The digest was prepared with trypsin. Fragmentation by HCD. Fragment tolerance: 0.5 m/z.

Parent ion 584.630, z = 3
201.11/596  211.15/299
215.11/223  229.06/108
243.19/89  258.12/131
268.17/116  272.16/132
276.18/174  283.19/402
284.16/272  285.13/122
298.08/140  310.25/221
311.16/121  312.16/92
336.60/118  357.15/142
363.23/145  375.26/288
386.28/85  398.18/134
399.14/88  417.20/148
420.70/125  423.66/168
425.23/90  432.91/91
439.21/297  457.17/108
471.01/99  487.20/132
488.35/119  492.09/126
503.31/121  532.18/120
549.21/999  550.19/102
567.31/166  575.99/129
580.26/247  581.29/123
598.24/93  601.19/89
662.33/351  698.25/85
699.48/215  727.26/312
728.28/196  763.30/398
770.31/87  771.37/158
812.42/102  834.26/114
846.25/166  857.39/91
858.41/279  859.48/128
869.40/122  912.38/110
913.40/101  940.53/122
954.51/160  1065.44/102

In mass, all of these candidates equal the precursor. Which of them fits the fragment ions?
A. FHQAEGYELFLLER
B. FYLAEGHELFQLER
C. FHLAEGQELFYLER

The answer is FHLAEGQELFYLER, option C. Compare the matched b and y ions: 2 for A, 2 for B and 10 for C.

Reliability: 0.99
Matched peaks:
549.21 y(8)(2+)
727.26 y(5)
580.26 y(4)
417.20 y(3)
398.18 b(3)
581.29 y(4)+i
912.38 b(8)
598.24 b(5)